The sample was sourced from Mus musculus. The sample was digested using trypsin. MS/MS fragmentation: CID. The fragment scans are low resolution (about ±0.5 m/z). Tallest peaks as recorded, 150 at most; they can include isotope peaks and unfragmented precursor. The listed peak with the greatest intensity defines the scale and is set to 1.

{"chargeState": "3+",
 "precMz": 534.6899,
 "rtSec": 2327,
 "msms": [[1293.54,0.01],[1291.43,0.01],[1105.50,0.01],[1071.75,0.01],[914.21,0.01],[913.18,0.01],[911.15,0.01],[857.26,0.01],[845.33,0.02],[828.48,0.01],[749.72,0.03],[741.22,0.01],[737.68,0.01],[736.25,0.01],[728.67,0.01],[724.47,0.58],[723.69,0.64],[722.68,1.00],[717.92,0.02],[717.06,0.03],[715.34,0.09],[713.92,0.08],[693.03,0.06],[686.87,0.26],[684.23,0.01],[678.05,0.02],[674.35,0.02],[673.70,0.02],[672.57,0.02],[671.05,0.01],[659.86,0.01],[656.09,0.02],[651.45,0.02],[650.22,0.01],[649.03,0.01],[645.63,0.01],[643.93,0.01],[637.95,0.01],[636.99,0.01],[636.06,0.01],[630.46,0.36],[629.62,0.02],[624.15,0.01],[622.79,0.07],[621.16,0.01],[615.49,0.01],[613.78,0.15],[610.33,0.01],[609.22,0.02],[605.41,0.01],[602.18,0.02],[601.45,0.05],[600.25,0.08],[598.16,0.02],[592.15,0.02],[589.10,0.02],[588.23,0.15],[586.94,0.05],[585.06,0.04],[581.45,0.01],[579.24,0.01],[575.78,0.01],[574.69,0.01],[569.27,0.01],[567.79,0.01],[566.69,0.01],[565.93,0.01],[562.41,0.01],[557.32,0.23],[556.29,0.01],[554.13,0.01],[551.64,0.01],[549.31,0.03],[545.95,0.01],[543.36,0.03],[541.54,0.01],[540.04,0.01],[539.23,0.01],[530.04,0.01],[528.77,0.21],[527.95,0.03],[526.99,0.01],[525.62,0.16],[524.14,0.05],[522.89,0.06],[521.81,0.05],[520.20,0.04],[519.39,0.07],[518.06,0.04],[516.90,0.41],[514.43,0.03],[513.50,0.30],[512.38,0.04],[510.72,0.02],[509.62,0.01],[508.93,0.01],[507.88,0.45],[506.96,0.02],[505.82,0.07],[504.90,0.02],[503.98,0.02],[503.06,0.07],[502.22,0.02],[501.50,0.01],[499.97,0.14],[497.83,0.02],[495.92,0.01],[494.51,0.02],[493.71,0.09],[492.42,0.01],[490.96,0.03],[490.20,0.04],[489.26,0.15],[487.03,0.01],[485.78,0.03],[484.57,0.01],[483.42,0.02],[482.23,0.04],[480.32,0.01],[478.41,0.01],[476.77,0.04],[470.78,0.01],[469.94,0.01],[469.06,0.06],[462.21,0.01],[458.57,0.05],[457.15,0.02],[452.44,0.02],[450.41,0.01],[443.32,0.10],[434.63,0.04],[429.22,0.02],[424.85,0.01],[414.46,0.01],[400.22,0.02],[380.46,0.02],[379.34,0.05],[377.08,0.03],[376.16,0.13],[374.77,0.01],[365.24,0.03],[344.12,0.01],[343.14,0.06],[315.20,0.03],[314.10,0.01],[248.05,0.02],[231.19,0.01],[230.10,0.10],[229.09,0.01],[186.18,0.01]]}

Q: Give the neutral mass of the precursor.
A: M = (m/z − 1.00728) × 3 = 1601.048 Da.

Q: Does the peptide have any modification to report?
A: Affirmative: a TMT 6/10/11-plex tag on the N-terminus, a TMT 6/10/11-plex tag on K3 and a TMT 6/10/11-plex tag on K8.

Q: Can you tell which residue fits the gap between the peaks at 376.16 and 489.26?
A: A difference of 113.10 is observed; it matches leucine or isoleucine (L/I), residue mass 113.08.

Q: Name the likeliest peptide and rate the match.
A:
1) (tmt)-IGK(tmt)QEVIK(tmt) [0.99]

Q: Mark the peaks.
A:
315.20: a1
343.14: b1
376.16: y1
377.08: y1 M+1
379.34: b3++
443.32: b4++
489.26: y2
490.20: y2 M+1
507.88: b5++
528.77: prec-H2O+++
557.32: b6++
588.23: y3
589.10: y3 M+1
613.78: b7++
630.46: y7++

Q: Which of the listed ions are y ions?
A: y1, y2, y3 and y7.